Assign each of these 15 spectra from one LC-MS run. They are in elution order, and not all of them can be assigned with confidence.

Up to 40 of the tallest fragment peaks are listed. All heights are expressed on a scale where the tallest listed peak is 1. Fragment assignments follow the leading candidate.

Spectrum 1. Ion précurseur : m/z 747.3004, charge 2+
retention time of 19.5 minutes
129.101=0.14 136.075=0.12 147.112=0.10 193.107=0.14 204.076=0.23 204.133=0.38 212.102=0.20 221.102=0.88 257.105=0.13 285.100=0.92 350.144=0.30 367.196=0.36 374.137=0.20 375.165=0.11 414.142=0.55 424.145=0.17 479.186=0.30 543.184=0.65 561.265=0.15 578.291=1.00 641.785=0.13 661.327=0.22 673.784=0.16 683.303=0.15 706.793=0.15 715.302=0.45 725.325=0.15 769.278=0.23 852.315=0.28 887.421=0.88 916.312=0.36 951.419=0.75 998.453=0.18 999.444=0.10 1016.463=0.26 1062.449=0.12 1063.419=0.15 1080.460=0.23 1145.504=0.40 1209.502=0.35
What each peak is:
147.112 → y1
204.133 → y2
367.196 → y3
578.291 → y5
725.325 → y6
951.419 → y8
1080.460 → y9
1209.502 → y10
673.784 → y11²⁺
285.100 → b2
414.142 → b3
543.184 → b4
769.278 → b6
916.312 → b7
129.101 → y1-H2O
561.265 → y5-NH3
661.327 → y6-CH4SO
887.421 → y8-CH4SO
1016.463 → y9-CH4SO
1062.449 → y9-H2O
1145.504 → y10-CH4SO
641.785 → y11-CH4SO²⁺
221.102 → b2-CH4SO
350.144 → b3-CH4SO
479.186 → b4-CH4SO
852.315 → b7-CH4SO
257.105 → a2
715.302 → prec-CH4SO²⁺
212.102 → internal-PN
374.137 → internal-PEM[Oxidation]
375.165 → internal-PNY
136.075 → imm Y
Peptide call: M[Oxidation]HEEPEM[Oxidation]PNYGK, probability 99%

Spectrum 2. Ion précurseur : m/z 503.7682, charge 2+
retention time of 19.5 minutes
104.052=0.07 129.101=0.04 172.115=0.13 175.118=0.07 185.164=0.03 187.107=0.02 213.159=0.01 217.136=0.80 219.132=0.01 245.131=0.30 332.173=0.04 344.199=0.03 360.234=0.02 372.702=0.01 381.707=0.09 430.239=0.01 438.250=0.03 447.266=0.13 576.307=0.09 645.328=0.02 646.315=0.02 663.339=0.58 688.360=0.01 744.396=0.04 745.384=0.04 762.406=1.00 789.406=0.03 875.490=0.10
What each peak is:
175.118 → y1
360.234 → y3
447.266 → y4
576.307 → y5
663.339 → y6
332.173 → y6²⁺
762.406 → y7
381.707 → y7²⁺
875.490 → y8
438.250 → y8²⁺
245.131 → b2
344.199 → b3
430.239 → y4-NH3
645.328 → y6-H2O
646.315 → y6-NH3
744.396 → y7-H2O
745.384 → y7-NH3
372.702 → y7-H2O²⁺
217.136 → a2
185.164 → internal-IV-CO
187.107 → internal-VS
213.159 → internal-IV
104.052 → imm M
Peptide call: MIVSESGKR, probability 99%

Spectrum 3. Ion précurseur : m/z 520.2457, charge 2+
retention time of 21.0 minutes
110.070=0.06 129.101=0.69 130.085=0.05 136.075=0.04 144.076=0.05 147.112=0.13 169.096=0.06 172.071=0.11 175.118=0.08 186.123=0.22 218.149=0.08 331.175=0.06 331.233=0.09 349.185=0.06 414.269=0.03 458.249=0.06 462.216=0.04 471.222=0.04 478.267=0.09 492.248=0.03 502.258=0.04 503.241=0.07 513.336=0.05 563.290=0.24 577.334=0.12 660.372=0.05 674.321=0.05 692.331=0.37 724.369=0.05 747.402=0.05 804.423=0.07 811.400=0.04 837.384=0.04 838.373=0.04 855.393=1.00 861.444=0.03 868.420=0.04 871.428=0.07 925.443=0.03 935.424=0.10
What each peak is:
147.112 → y1
218.149 → y2
331.233 → y3
478.267 → y4
577.334 → y5
724.369 → y6
811.400 → y7
868.420 → y8
925.443 → y9
172.071 → b2
129.101 → y1-H2O
130.085 → y1-NH3
414.269 → y4-CH4SO
513.336 → y5-CH4SO
660.372 → y6-CH4SO
747.402 → y7-CH4SO
804.423 → y8-CH4SO
861.444 → y9-CH4SO
144.076 → a2
Peptide call: NGGSM[Oxidation]VM[Oxidation]LAK, probability 99%

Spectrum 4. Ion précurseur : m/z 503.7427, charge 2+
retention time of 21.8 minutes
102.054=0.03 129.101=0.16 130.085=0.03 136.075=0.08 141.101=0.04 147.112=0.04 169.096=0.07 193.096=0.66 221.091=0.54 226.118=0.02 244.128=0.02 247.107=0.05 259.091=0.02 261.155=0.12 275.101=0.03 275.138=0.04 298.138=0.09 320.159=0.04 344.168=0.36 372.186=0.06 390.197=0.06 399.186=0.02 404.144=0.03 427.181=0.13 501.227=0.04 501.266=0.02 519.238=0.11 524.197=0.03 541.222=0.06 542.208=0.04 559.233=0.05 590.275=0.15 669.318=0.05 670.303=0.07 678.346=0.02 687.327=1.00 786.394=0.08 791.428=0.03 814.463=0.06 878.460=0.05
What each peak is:
147.112 → y1
261.155 → y2
390.197 → y3
519.238 → y4
590.275 → y5
687.327 → y6
344.168 → y6²⁺
786.394 → y7
221.091 → b2
320.159 → b3
129.101 → y1-H2O
130.085 → y1-NH3
244.128 → y2-NH3
372.186 → y3-H2O
501.227 → y4-H2O
669.318 → y6-H2O
670.303 → y6-NH3
193.096 → a2
141.101 → internal-PA-CO
169.096 → internal-PA
259.091 → internal-EE
298.138 → internal-PAE
427.181 → internal-PAEE
541.222 → internal-PAEEN
102.054 → imm E
136.075 → imm Y
Peptide call: GYVPAEENK, probability 99%

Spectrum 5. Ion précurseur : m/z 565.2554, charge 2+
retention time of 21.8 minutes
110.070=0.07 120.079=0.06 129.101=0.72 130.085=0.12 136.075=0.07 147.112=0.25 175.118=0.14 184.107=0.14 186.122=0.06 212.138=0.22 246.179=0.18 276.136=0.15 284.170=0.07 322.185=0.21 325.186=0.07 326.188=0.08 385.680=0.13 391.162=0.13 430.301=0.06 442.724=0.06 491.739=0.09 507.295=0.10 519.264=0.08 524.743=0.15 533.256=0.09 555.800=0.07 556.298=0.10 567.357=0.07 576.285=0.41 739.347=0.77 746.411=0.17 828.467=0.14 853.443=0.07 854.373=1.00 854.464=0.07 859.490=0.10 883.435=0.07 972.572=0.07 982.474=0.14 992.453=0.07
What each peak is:
175.118 → y1
519.264 → y4
576.285 → y5
739.347 → y6
854.373 → y7
982.474 → y8
491.739 → y8²⁺
276.136 → b2
391.162 → b3
212.138 → b2-CH4SO
533.256 → prec-CH4SO²⁺
136.075 → imm Y
Peptide call: M[Oxidation]KDYGSAWR, probability 99%

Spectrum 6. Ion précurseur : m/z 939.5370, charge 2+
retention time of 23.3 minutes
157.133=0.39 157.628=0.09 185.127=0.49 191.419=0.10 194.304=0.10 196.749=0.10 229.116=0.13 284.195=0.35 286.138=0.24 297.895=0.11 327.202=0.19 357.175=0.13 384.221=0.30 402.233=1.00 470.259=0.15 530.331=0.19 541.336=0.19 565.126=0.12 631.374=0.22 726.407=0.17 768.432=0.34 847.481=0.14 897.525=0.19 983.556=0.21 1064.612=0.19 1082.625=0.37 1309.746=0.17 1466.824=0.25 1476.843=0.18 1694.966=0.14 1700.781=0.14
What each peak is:
402.233 → y4
530.331 → y5
631.374 → y6
768.432 → y7
983.556 → y9
1082.625 → y10
1309.746 → y12
847.481 → y16²⁺
185.127 → b2
284.195 → b3
470.259 → b5
1476.843 → b14
384.221 → y4-H2O
1064.612 → y10-H2O
157.133 → a2
229.116 → internal-VE
286.138 → internal-VEG
327.202 → internal-VNL
Peptide call: AIVEGVNLVSKHTKPSAK, probability 99%

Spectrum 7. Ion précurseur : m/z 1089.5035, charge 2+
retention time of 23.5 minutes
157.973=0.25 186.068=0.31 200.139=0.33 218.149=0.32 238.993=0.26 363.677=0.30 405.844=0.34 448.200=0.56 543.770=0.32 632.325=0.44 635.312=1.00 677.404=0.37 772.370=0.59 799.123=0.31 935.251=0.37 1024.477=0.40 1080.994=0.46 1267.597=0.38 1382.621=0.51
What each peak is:
635.312 → y5
772.370 → y6
1267.597 → y10
1382.621 → y11
200.139 → a2
1080.994 → prec-NH3²⁺
Peptide call: QVSSTVGHDLMHNHPYAER, probability 60%

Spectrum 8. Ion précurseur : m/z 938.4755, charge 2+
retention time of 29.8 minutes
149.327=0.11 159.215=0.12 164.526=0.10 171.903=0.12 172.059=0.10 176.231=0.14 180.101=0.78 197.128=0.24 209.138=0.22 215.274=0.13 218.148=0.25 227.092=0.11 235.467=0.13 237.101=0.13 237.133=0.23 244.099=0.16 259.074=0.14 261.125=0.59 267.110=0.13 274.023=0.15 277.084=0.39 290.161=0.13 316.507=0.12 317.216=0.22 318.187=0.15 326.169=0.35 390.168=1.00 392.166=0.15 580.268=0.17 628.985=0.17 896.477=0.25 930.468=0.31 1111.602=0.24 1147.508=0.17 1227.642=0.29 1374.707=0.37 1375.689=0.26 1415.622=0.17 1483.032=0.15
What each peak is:
218.148 → y2
317.216 → y3
896.477 → y8
1111.602 → y10
261.125 → b2
390.168 → b3
197.128 → b2-CH4SO
326.169 → b3-CH4SO
Peptide call: IM[Oxidation]ELFDSKVDVEHVAK, probability 90%

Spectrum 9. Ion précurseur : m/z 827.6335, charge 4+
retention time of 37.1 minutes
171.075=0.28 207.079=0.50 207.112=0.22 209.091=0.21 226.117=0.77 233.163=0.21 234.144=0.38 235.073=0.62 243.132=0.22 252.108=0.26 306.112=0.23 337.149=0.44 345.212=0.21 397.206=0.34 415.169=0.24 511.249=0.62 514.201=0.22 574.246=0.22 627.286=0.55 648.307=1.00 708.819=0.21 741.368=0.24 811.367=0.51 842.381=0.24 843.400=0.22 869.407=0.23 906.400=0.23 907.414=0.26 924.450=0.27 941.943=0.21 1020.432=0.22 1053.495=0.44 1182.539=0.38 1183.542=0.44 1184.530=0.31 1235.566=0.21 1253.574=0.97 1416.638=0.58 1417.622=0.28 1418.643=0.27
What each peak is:
234.144 → y2
397.206 → y3
511.249 → y4
648.307 → y5
811.367 → y6
924.450 → y7
1053.495 → y8
1182.539 → y9
1253.574 → y10
627.286 → y10²⁺
1416.638 → y11
708.819 → y11²⁺
235.073 → b2
306.112 → b3
574.246 → b10²⁺
1235.566 → y10-H2O
941.943 → y15-H2O²⁺
171.075 → b2-CH4SO
1183.542 → b20-H2O²⁺
207.079 → a2
243.132 → internal-LE
252.108 → internal-HN
415.169 → internal-YHN
514.201 → internal-HDNF
Peptide call: M[Oxidation]SANTFIHDNFLLENKYAEELYHNYSK, probability 99%

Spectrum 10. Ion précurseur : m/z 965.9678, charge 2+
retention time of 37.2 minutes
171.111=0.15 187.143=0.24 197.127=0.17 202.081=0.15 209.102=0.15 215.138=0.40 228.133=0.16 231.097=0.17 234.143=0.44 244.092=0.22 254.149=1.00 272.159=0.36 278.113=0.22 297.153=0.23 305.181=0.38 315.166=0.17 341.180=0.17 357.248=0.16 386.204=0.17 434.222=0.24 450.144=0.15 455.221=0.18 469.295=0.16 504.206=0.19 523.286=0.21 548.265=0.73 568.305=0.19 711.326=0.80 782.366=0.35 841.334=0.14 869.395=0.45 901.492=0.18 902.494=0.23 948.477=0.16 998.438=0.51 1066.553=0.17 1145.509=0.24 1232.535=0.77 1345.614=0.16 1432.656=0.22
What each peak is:
234.143 → y2
305.181 → y3
434.222 → y4
548.265 → y5
711.326 → y6
782.366 → y7
869.395 → y8
998.438 → y9
1145.509 → y10
1232.535 → y11
1345.614 → y12
1432.656 → y13
215.138 → b2
272.159 → b3
197.127 → b2-H2O
254.149 → b3-H2O
568.305 → b6-H2O
187.143 → a2
171.111 → internal-GL
202.081 → internal-NS
228.133 → internal-LN
244.092 → internal-NE
278.113 → internal-YN
297.153 → internal-LNS-H2O
315.166 → internal-LNS
386.204 → internal-TGLN
Peptide call: ITGLNSLSFESAYNEASK, probability 99%

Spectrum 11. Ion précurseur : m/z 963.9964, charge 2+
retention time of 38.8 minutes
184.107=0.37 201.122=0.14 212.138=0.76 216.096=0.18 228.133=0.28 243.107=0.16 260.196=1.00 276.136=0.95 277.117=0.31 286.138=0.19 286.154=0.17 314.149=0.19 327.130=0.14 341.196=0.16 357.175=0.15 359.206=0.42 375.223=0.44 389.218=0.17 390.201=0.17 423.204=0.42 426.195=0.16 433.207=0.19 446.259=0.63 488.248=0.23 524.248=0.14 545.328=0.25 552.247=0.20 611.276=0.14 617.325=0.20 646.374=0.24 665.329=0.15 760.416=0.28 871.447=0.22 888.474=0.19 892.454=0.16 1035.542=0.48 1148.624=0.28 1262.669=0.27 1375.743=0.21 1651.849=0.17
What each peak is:
260.196 → y2
375.223 → y3
446.259 → y4
545.328 → y5
646.374 → y6
760.416 → y7
888.474 → y8
1035.542 → y9
1148.624 → y10
1262.669 → y11
1375.743 → y12
1651.849 → y14
276.136 → b2
423.204 → b3
552.247 → b4
665.329 → b5
892.454 → b7
871.447 → y8-NH3
212.138 → b2-CH4SO
359.206 → b3-CH4SO
488.248 → b4-CH4SO
524.248 → a4
201.122 → internal-TV
216.096 → internal-NT
228.133 → internal-LN
243.107 → internal-QN
277.117 → internal-FE
286.138 → internal-VAD
357.175 → internal-ELN
389.218 → internal-LFQ
390.201 → internal-FEL
Peptide call: M[Oxidation]KFELNLFQNTVADLK, probability 99%

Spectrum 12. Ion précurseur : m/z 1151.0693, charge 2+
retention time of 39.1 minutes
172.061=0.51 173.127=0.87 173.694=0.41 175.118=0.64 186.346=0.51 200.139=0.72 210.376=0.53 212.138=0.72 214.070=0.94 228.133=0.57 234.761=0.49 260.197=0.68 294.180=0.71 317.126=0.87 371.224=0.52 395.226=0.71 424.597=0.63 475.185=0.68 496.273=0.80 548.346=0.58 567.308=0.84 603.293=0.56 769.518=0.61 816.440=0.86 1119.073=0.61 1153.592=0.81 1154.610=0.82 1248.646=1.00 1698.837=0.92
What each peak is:
294.180 → y2
395.226 → y3
496.273 → y4
567.308 → y5
1153.592 → y11
1698.837 → y16
603.293 → b5
212.138 → b2-CH4SO
1119.073 → prec-CH4SO²⁺
Peptide call: KM[Oxidation]NNVAM[Oxidation]DIVVDSVSVATTFK, probability 90%

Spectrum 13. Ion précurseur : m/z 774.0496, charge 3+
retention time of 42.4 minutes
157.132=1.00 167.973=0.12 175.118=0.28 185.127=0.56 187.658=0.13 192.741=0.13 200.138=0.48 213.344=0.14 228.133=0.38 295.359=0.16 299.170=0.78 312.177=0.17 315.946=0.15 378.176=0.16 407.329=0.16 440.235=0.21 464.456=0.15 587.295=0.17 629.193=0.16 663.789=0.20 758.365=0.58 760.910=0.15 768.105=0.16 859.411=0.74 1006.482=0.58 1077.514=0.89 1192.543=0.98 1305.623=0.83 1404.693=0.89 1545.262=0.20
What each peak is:
175.118 → y1
312.177 → y2
440.235 → y4
587.295 → y5
758.365 → y7
859.411 → y8
1006.482 → y9
1077.514 → y10
1192.543 → y11
1305.623 → y12
1404.693 → y13
185.127 → b2
299.170 → b3
157.132 → a2
200.138 → internal-IN-CO
228.133 → internal-IN
Peptide call: AINLGC[Carbamidomethyl]SSIVLDAFTGNFGAHR, probability 99%

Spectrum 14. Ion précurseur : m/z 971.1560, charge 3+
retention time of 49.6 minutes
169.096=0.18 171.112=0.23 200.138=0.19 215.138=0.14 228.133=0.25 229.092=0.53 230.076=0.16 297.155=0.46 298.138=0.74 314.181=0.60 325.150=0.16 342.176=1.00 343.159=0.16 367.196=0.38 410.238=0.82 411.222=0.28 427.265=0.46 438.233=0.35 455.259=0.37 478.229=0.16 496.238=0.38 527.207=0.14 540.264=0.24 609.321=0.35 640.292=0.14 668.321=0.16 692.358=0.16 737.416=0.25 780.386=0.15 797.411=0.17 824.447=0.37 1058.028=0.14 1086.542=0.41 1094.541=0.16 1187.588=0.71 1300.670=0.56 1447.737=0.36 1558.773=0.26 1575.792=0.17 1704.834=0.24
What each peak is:
367.196 → y3
496.238 → y4
609.321 → y5
737.416 → y6
824.447 → y7
1086.542 → y9
1187.588 → y10
1300.670 → y11
1447.737 → y12
1575.792 → y13
1704.834 → y14
1058.028 → y18²⁺
171.112 → b2
228.133 → b3
342.176 → b4
455.259 → b5
797.411 → b8
1094.541 → b11
478.229 → y4-H2O
1558.773 → y13-NH3
325.150 → b4-NH3
438.233 → b5-NH3
780.386 → b8-NH3
200.138 → a3
314.181 → a4
427.265 → a5
169.096 → internal-PA
215.138 → internal-LT
229.092 → internal-GGN
230.076 → internal-DN
298.138 → internal-PAE
343.159 → internal-IDN
411.222 → internal-PAEL
540.264 → internal-PAELE
668.321 → internal-PAELEQ
Peptide call: IGGNIIDNPAELEQFLTDFSKIEGYK, probability 99%

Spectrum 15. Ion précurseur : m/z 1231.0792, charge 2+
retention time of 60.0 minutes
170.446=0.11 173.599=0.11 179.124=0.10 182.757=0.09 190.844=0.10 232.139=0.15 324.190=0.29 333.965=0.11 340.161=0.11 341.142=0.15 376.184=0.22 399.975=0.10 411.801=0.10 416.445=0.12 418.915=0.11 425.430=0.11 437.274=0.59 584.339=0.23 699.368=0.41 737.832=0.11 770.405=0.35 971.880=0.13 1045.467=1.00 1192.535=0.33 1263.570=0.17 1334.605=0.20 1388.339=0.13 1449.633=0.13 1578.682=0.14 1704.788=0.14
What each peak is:
232.139 → y2
1045.467 → y9
1192.535 → y10
1263.570 → y11
1334.605 → y12
1449.633 → y13
1578.682 → y14
324.190 → b3
437.274 → b4
584.339 → b5
699.368 → b6
770.405 → b7
376.184 → internal-LFD
Peptide call: [Gln->pyro-Glu]-QIVLFDAIEDAAFPEVNNMEGR, probability 99%

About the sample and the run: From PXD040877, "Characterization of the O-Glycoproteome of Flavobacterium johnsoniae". The sample under study is from Flavobacterium johnsoniae UW101. Recorded for this sample: strain: UW101; material: soluble fraction; extract: SDS-PAGE gel bands, trypsin digest. Digestion protease: trypsin. The measurements were made on Orbitrap Fusion Lumos.